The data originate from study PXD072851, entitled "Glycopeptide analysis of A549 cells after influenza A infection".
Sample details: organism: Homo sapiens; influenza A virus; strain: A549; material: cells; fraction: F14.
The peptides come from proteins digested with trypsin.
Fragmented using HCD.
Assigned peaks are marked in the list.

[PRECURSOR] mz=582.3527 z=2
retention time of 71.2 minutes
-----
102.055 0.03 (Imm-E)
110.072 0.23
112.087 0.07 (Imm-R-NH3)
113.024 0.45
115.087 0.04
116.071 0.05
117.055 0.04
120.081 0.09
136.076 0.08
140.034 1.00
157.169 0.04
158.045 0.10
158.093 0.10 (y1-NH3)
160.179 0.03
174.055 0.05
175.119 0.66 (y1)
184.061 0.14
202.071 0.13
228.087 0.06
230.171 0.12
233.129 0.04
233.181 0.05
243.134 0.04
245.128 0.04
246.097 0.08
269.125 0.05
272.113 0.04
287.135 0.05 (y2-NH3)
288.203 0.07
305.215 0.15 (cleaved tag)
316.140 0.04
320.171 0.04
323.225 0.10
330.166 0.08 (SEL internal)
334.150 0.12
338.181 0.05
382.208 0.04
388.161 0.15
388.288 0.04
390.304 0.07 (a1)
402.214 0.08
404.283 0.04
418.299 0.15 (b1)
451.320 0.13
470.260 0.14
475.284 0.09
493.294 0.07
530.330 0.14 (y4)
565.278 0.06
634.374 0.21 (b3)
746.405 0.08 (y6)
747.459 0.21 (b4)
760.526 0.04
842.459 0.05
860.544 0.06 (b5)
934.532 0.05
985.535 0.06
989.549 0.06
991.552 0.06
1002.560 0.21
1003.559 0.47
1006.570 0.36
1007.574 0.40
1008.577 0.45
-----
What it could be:
#1 (tmtpro)-ISELLER (0.55)
#2 (tmtpro)-ISELIER (0.20)
#3 (tmtpro)-LSEIIER (0.20)
Mass alone cannot separate the I and L versions.